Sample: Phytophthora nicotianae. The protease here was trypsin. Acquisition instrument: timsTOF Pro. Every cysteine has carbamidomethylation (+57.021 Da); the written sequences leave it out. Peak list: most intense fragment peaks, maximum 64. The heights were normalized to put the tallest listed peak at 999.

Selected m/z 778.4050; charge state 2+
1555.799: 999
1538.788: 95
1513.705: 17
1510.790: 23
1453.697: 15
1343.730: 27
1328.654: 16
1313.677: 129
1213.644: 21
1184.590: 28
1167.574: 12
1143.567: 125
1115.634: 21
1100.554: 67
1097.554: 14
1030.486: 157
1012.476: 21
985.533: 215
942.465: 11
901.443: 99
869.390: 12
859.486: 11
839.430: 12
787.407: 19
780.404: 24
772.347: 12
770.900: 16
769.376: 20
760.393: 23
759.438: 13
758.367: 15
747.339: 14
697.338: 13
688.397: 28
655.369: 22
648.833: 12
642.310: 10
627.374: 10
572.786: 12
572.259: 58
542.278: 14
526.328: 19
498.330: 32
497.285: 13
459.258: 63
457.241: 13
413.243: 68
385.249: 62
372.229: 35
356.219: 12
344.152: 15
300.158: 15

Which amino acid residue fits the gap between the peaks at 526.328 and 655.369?
The observed gap, 129.041, agrees with the residue mass of glutamate (E), 129.043.

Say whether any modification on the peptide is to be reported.
The answer is no.

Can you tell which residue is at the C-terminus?
Lysine, symbol K.

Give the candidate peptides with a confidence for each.
LEGLLENDNVSPQK
Probability: 0.99

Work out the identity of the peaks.
372.23 [y3], 459.26 [y4], 787.41 [y7], 901.44 [y8], 1030.49 [y9], 1143.57 [y10], 1313.68 [y12], 300.16 [b3], 413.24 [b4], 526.33 [b5], 655.37 [b6], 1097.55 [b10], 1184.59 [b11], 1012.48 [y9-H2O], 648.83 [y12-NH3++], 1167.57 [b11-NH3], 385.25 [a4], 498.33 [a5], 627.37 [a6], 1555.80 [precursor], 356.22 [internal LLE]
Probably co-isolated: VEDIDPEAAQAGLTK (2+, m/z 778.90): 572.26 [b5], 759.44 [y8], 869.39 [b8], 985.53 [y10], 1213.64 [y12]